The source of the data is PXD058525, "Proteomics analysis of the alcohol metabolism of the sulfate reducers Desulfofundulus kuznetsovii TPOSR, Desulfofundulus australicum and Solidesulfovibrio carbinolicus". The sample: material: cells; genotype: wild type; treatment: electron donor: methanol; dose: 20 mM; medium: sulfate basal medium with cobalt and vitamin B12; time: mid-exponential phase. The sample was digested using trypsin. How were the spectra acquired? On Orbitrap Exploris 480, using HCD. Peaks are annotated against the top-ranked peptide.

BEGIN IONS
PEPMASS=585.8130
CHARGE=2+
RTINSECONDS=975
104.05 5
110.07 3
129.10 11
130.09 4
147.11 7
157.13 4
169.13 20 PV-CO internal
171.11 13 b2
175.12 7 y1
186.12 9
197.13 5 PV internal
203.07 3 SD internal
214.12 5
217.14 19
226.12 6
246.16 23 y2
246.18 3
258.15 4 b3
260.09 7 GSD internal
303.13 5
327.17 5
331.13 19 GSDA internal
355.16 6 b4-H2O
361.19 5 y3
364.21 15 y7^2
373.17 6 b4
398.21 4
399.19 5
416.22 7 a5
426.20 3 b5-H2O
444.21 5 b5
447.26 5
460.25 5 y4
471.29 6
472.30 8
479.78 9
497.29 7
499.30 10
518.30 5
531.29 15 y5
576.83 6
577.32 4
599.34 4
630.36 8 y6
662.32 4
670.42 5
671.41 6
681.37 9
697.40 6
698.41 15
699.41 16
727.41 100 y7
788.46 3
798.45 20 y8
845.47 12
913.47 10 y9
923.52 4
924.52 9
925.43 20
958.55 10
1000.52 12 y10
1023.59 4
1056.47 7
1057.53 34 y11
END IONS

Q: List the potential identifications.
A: IGSDAPVAVDAR
Estimated confidence: near certain
Other candidates: none close
Looks chimeric with: IMDEYAGGVSK, charge 2, m/z 585.28; its peaks: y1 at 147.11, y5 at 447.26, y6 at 518.30, y9 at 925.43, y10 at 1056.47